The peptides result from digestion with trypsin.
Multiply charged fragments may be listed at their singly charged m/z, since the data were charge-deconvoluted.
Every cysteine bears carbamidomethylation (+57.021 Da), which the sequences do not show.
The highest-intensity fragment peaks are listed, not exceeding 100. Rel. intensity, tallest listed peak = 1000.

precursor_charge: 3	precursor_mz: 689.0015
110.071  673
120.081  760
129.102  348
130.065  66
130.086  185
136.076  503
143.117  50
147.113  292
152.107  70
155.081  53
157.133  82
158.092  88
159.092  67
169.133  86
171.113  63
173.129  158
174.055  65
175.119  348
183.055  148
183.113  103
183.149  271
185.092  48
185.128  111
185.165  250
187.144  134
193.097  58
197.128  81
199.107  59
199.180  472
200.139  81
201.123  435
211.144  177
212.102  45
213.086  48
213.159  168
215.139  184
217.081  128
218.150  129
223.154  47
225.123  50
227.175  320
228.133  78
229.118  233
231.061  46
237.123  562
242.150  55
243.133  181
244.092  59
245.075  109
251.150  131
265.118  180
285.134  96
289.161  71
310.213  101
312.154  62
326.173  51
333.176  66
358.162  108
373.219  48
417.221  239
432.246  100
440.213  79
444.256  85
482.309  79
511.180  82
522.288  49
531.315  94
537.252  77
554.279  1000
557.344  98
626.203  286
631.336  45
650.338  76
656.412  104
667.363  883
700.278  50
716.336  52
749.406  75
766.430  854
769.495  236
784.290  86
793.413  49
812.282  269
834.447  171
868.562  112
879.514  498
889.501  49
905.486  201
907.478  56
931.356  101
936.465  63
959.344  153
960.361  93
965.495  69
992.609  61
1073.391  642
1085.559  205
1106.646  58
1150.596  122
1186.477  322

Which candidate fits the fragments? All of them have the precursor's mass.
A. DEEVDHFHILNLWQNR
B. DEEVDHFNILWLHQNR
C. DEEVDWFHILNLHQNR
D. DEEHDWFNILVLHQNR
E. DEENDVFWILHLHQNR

D fits best.

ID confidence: confident, 98%
Peak assignments: {"175.119": "y1 +R", "289.161": "y2 +N", "417.221": "y3 +Q", "554.279": "y4 +H", "667.363": "y5 +L", "766.430": "y6 +V", "879.514": "y7 +L", "992.609": "y8 +I", "1106.646": "y9 +N", "245.075": "b2 +DE", "511.180": "b4 +EH", "626.203": "b5 +D", "812.282": "b6 +W", "959.344": "b7 +F", "1073.391": "b8 +N", "1186.477": "b9 +I", "158.092": "y1-NH3", "537.252": "y4-NH3", "650.338": "y5-NH3", "749.406": "y6-NH3", "217.081": "a2", "784.290": "a6", "931.356": "a7", "185.165": "internal LV-CO", "199.180": "internal IL-CO", "200.139": "internal NI-CO", "213.159": "internal LV", "223.154": "internal LH-CO", "227.175": "internal IL", "228.133": "internal NI", "251.150": "internal LH", "110.071": "imm H", "120.081": "imm F", "159.092": "imm W"}